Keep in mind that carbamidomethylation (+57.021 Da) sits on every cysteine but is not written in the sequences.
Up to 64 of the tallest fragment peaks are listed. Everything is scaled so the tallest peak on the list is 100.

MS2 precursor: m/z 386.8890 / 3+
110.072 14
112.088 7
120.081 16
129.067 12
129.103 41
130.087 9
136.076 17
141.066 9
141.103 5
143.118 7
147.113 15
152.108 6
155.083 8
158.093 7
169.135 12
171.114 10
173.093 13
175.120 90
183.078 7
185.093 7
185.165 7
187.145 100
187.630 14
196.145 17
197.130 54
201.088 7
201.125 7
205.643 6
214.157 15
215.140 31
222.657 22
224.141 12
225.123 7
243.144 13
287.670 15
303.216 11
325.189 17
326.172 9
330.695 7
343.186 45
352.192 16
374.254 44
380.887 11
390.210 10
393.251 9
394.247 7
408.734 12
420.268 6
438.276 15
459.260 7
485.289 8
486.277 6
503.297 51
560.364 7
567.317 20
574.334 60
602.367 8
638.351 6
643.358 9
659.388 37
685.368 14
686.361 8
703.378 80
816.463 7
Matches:
1. QLTIEAEAKR (99%)
Mods: none; Formula: C49H87N15O17; Theoretical neutral mass: 1157.6404 Da; Cleavages seen: 8 of 9; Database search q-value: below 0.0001; Source protein: Isoform 3 of Dystonin (DST, Q03001-3); Precursor neutral mass: 1157.645 Da
Annotation: 112.088 is immonium R-NH3 | 158.093 is y1-NH3 | 173.093 is int EA-CO | 175.120 is y1 | 183.078 is int EA-H2O | 187.145 is int LT-CO | 187.630 is y3 2+ | 197.130 is int LT-H2O | 201.088 is int EA | 214.157 is a2 | 215.140 is int LT | 224.141 is b2-H2O | 225.123 is b2-NH3 | 243.144 is y4-H2O 2+ | 287.670 is y5 2+ | 303.216 is y2 | 325.189 is b3-H2O | 326.172 is b3-NH3 | 343.186 is y6-H2O 2+ | 352.192 is y6 2+ | 374.254 is y3 | 380.887 is precursor-H2O 3+ | 408.734 is y7 2+ | 438.276 is b4-H2O | 459.260 is y8 2+ | 485.289 is y4-H2O | 503.297 is y4 | 567.317 is b5-H2O | 574.334 is y5 | 638.351 is b6-H2O | 685.368 is y6-H2O | 703.378 is y6 | 816.463 is y7

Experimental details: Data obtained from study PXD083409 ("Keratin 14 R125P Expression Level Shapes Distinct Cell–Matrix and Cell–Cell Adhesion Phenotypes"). The sample analysed here came from Homo sapiens. Conditions of this sample: material: integrin adhesion complexes from keratinocytes; time: 72 h culture; extract: DTBP-crosslinked integrin adhesion complex isolation, in-gel trypsin digestion. Enzyme: trypsin. Data acquired on Q Exactive HF.